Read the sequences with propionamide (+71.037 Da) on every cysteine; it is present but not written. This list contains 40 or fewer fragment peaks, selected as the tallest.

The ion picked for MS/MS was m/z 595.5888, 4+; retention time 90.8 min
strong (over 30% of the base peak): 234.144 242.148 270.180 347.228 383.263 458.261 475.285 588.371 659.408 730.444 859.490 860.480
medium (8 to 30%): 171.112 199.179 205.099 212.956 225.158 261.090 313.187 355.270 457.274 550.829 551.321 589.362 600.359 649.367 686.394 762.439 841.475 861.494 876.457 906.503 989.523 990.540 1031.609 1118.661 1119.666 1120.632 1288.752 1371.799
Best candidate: LGVIIDLAHVSVATMEAALQLSK
Confidence in the match: 99%
Modified residues: none; Monoisotopic mass: 2378.3243 Da; Error: +0.7 ppm; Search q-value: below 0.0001; Source protein: Dipeptidase 1 (DPEP1, Q3SZM7); Location: 206-228; Organism: Bos taurus; Observed mass: 2378.326 Da; Order taken from the database: L1-G2, I5-V10, V12-A13, S22-K23
Assignments:
y7+ 730.444
y6+ 659.408
y5+ 588.371
b3+ 270.180
y8+ 859.490
y3+ 347.228
y4+ 475.285
y2+ 234.144
b4+ 383.263
int. LQ 242.148
y4-NH3+ 458.261
int. ME 261.090
y9+ 990.540
a4+ 355.270
b2+ 171.112
b11-H2O++ 550.829
int. ALQ 313.187
b11+ M+1 1119.666
y4-H2O+ 457.274
b10+ 1031.609
b12-H2O++ 600.359
y8-H2O+ 841.475
b14-H2O+ 1371.799
b13+ 1288.752
b11+ 1118.661
y17-NH3++ 876.457
b14-H2O++ 686.394

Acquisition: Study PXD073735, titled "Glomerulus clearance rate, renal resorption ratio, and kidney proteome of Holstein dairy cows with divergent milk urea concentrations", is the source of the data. The sample was sourced from Bos taurus. The sample: strain: German Holstein; material: kidney cortex and medulla; medium: total mixed ration, 15% crude protein. The digestion used trypsin. Data acquired on Q Exactive HF.